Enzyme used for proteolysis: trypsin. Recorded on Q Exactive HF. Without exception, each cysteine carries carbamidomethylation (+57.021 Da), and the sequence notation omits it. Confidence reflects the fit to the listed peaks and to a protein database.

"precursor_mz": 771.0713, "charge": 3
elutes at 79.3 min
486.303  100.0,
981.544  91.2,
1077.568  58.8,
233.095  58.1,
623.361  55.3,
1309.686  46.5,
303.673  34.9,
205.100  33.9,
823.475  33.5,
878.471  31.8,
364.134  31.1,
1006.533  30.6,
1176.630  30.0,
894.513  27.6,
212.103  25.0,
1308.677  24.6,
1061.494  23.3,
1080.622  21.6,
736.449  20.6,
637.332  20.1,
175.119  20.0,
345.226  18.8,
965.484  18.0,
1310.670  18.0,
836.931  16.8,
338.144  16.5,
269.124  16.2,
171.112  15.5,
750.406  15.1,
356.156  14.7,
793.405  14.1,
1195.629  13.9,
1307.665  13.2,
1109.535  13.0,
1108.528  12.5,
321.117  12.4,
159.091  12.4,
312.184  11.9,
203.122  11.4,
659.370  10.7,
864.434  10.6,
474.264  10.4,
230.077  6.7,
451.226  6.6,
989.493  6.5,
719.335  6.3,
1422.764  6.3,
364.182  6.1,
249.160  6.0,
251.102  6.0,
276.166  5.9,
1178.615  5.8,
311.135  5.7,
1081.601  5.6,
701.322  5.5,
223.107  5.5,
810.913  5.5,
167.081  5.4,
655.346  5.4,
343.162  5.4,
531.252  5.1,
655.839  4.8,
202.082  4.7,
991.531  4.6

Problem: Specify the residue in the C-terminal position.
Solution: Arginine (R)

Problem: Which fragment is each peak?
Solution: 175.119 = y1 +R | 276.166 = y2 +T | 486.303 = y4 +PI | 623.361 = y5 +H | 312.184 = y5^2 | 736.449 = y6 +I | 823.475 = y7 +S | 894.513 = y8 +A | 981.544 = y9 +S | 1080.622 = y10 +V | 1195.629 = y11 +D | 1309.686 = y12 +N | 655.346 = y12^2 | 1422.764 = y13 +I | 836.931 = y15^2 +SY | 171.112 = b2 +VA | 303.673 = y5-NH3^2 | 1178.615 = y11-NH3 | 202.082 = int ND-CO | 212.103 = int PN | 223.107 = int SY-CO | 230.077 = int ND | 251.102 = int SY | 269.124 = int PNG | 343.162 = int IND | 356.156 = int PNGS

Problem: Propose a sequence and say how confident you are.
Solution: VAPNGSISYINDVSASIHPITR
Certainty: 0.99

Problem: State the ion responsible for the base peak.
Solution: What appears at m/z 486.303 is y4, namely the last 4 residues (PITR), charge 1+.

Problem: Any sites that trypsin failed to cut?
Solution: It has none.

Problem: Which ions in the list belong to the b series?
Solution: b2.

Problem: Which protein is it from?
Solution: Ribonucleoside-diphosphate reductase (nrdE, A0AAX1K5T3), residues 578 to 599.